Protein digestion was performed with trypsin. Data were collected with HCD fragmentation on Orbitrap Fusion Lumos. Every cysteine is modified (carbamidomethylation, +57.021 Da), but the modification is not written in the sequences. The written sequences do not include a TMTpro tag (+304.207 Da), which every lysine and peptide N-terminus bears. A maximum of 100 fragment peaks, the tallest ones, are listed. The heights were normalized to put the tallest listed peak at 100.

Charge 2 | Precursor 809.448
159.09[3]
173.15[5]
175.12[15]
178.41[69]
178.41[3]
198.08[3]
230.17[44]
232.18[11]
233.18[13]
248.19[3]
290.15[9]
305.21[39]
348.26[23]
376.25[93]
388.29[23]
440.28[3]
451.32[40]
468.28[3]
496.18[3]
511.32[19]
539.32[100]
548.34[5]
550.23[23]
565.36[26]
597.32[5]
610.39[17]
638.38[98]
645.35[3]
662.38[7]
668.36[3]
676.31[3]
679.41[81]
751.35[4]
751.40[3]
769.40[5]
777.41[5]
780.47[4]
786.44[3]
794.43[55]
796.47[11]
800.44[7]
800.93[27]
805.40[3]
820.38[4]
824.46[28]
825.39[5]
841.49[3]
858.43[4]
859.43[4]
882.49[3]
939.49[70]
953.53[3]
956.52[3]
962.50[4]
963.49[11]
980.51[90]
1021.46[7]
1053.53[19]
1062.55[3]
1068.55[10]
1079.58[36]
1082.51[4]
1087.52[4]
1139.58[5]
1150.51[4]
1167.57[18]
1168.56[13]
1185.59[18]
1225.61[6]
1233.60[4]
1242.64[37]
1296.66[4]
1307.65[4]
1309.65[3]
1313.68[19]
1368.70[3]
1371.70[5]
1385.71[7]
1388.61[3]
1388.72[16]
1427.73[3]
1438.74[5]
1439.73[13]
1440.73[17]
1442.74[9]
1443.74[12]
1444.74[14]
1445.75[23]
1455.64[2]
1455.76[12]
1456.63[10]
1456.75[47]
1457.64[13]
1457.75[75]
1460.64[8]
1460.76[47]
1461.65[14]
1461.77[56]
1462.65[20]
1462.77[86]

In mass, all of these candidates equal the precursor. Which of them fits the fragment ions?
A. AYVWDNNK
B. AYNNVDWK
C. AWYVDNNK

AYVWDNNK, candidate A. Tally of matched b and y ions: 14 for A, 6 for B and 10 for C.

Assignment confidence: firm, 99%
Peaks accounted for: Imm-W 159.09 | intact tag 305.21 | a1 348.26 | b1 376.25 | y1 451.32 | a2 511.32 | b2 539.32 | y2-NH3 548.34 | y2 565.36 | a3 610.39 | b3 638.38 | y3-NH3 662.38 | y3 679.41 | y4-NH3 777.41 | y4 794.43 | a4 796.47 | parent-H2O 2+ 800.44 | parent-NH3 2+ 800.93 | b4 824.46 | b5 939.49 | y5-H2O 962.50 | y5-NH3 963.49 | y5 980.51 | b6 1053.53 | y6-NH3 1062.55 | y6 1079.58 | a7 1139.58 | b7 1167.57 | y7-NH3 1225.61 | y7 1242.64